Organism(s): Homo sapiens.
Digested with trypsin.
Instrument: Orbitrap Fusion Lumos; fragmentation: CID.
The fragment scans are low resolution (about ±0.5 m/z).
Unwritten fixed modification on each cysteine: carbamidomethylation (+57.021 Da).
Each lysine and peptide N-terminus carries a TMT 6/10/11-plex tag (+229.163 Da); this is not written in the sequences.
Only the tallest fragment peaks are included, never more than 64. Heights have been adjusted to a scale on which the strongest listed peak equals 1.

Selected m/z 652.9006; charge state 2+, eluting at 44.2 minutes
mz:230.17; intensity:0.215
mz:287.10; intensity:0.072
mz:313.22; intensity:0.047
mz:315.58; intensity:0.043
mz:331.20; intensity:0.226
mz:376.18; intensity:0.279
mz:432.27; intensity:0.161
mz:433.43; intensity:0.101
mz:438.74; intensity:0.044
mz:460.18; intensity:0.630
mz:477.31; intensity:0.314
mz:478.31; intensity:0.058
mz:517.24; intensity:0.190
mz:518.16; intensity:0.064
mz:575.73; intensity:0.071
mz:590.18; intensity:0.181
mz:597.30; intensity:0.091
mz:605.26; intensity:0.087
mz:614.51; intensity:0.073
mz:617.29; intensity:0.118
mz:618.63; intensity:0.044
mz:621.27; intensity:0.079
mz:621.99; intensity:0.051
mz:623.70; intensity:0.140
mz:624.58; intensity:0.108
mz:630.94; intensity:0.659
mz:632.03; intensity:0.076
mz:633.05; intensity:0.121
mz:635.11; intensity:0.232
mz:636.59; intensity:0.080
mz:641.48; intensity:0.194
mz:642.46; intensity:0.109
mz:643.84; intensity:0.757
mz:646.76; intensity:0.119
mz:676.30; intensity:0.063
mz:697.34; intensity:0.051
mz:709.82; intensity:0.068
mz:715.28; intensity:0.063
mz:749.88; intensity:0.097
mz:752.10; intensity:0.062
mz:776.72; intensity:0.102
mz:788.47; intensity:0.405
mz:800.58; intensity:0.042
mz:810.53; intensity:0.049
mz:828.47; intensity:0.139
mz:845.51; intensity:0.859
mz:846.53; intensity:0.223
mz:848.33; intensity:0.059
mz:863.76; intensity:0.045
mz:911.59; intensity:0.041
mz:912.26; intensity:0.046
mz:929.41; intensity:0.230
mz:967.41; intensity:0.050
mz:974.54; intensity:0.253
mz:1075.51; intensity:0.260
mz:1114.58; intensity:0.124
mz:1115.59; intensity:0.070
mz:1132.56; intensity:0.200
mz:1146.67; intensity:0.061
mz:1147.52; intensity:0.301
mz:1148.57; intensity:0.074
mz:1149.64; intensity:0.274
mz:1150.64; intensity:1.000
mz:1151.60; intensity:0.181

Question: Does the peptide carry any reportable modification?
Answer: Nope.

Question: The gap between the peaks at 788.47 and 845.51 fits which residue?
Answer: Here the gap is 57.04, a match for glycine (G) with its residue mass of 57.02.

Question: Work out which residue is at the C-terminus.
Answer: K = lysine.

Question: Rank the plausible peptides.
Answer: TEGPTLTK
ID confidence: 0.99

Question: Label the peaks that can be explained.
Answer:
ion	m/z
b1	331.20
y1	376.18
a2	432.27
b2	460.18
y2	477.31
y2 isotope	478.31
b3	517.24
b3 isotope	518.16
precursor-H2O(2+)	643.84
b5-H2O	697.34
b5	715.28
y5	788.47
b6-H2O	810.53
b6	828.47
y6	845.51
y6 isotope	846.53
b7-H2O	911.59
b7	929.41
y7	974.54

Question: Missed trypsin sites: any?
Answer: No missed sites.